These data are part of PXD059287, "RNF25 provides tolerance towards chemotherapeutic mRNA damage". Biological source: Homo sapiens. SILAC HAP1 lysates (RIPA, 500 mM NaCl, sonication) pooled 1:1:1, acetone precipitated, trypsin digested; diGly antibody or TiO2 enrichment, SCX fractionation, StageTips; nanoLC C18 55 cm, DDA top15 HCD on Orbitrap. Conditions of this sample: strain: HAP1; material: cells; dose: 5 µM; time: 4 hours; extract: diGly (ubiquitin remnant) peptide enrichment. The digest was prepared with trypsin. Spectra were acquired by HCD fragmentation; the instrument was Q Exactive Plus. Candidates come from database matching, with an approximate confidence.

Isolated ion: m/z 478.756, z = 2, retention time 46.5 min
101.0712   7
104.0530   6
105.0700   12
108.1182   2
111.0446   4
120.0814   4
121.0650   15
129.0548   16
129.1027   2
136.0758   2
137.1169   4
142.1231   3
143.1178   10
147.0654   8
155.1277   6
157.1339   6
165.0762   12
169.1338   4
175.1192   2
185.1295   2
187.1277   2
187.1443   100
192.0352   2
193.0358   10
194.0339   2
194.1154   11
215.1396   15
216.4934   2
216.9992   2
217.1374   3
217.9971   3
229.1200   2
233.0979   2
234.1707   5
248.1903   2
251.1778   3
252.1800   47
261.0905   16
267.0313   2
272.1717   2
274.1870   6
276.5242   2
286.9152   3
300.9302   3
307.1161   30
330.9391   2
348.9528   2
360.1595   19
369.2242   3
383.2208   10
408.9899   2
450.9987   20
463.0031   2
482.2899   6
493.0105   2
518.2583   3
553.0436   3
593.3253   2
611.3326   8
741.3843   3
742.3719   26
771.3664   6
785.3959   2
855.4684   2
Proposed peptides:
1. TLMEVMPK[+8.0142]: 0.99
PTMs: a heavy SILAC label on K8 | Formula: C35[13C]6H73N7[15N]2O12S2 | Monoisotopic mass: 955.4962 Da | Share of listed intensity explained: 52% | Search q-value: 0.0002 | From protein: Cytoplasmic FMR1-interacting protein 1 (CYFIP1, Q7L576) | Protein positions: 951-958 | Species: Homo sapiens | Order not shown by the fragments: T1-L2
Ions assigned:
* 104.0530 = imm(M)
* 137.1169 = y1-H2O
* 155.1277 = y1
* 187.1443 = a2
* 215.1396 = b2
* 229.1200 = int. EV
* 233.0979 = int. ME-CO
* 234.1707 = y2-H2O
* 252.1800 = y2
* 261.0905 = int. ME
* 360.1595 = int. MEV
* 383.2208 = y3
* 482.2899 = y4
* 593.3253 = y5-H2O
* 611.3326 = y5
* 742.3719 = y6